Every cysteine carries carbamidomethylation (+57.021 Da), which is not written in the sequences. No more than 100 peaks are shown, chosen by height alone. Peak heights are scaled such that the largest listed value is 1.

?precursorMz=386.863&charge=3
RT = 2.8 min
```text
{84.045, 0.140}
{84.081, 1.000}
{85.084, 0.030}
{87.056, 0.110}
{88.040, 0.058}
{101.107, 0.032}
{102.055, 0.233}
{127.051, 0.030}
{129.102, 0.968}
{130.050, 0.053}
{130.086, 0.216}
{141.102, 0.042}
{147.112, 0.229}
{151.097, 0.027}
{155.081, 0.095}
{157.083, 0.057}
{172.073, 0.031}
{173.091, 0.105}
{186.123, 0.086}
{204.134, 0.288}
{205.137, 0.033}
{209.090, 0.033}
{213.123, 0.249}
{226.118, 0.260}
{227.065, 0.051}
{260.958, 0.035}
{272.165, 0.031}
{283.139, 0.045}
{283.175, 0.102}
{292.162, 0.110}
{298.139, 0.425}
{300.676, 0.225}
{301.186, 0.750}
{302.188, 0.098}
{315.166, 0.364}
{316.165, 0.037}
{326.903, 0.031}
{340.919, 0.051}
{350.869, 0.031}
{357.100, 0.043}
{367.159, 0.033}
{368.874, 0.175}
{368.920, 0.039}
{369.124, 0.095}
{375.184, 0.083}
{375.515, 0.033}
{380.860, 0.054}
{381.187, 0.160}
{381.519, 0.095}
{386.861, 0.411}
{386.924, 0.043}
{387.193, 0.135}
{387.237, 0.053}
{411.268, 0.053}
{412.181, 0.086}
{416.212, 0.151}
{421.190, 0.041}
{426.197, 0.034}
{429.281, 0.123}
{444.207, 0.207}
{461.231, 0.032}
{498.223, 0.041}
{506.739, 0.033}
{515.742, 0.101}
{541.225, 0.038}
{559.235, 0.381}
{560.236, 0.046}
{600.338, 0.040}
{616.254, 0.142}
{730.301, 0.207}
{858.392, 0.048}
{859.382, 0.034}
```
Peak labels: 147.112 is y1 +K; 204.134 is y2 +G; 301.186 is y3 +P; 151.097 is y3++; 429.281 is y4 +K; 272.165 is y5++ +N; 515.742 is y9++; 616.254 is b5; 730.301 is b6 +N; 858.392 is b7 +K; 506.739 is b9++ +PG; 129.102 is y1-H2O; 130.086 is y1-NH3; 186.123 is y2-H2O; 283.175 is y3-H2O; 411.268 is y4-H2O; 421.190 is b7-NH3++; 498.223 is b9-NH3++; 101.107 is a1; 380.860 is p-H2O+++; 381.187 is p-NH3+++; 386.861 is p+++; 84.045 is imm. E-H2O; 84.081 is imm. K-NH3; 87.056 is imm. N; 88.040 is imm. D; 102.055 is imm. E; 85.084 is imm. K-NH3 isotope; 205.137 is y2 isotope; 302.188 is y3 isotope; 381.519 is p-NH3+++ isotope; 387.193 is p+++ isotope
First choice: KEEDNNKPGK (99%)
Modifications: none; Molecular formula: C47H79N15O19; Backbone bonds with an ion: 6 of 9; From protein: Immunoglobulin G-binding protein A (spa, P38507); Observed mass: 1157.567 Da; Termini: one end was not made by the enzyme; Stretches of unproven order: E2-N5

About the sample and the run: Organism of origin: Rattus norvegicus. Protein digestion was performed with trypsin. The instrument was Q Exactive, and the fragmentation method was HCD.